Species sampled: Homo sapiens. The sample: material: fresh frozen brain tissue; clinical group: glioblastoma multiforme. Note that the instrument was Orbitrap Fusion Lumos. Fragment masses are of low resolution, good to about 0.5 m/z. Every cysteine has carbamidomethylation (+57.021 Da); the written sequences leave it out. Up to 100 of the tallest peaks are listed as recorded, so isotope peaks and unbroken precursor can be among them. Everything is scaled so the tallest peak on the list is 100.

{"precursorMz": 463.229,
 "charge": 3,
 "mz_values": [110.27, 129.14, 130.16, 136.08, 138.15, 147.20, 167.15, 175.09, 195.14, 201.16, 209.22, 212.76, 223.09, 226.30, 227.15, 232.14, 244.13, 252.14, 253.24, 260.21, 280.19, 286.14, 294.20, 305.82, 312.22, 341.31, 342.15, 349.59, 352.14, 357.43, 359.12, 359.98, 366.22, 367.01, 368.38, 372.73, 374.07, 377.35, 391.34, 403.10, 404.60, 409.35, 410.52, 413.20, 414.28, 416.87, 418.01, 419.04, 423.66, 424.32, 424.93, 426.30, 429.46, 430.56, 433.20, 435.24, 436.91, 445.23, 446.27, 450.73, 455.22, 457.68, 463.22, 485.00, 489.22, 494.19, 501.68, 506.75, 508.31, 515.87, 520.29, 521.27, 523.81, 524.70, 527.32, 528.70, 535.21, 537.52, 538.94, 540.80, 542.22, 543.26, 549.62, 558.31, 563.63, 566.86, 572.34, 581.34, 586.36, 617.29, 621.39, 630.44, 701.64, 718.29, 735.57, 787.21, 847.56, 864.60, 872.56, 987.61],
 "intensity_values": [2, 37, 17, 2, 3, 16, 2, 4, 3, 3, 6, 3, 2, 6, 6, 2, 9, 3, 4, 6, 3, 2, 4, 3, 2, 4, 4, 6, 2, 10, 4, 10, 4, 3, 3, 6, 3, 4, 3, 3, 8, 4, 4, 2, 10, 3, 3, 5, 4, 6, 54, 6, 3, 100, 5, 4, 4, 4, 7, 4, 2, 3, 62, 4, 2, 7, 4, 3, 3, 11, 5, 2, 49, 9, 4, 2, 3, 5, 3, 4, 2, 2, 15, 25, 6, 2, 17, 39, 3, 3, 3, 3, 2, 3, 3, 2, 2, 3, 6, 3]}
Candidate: KDHRPET[+79.9663]PSIK
Confidence: 80%
Other possibilities: KDHRPETPS[+79.9663]IK (20%)
The doubt is over which residue is modified.
From protein: PH and SEC7 domain-containing protein 3 (PSD3, Q9NYI0); Residues: 1034-1044; Organism: Homo sapiens; Precursor neutral mass: 1386.665 Da
Fragment assignments, taking the likeliest candidate: 147.20 (y1); 260.21 (y2); 244.13 (b2); 129.14 (y1-H2O); 527.32 (y5-H3PO4); 523.81 (y9-H3PO4²⁺); 581.34 (y10-H3PO4²⁺); 515.87 (b9-H3PO4²⁺); 572.34 (b10-H3PO4²⁺); 430.56 (precursor-H3PO4³⁺)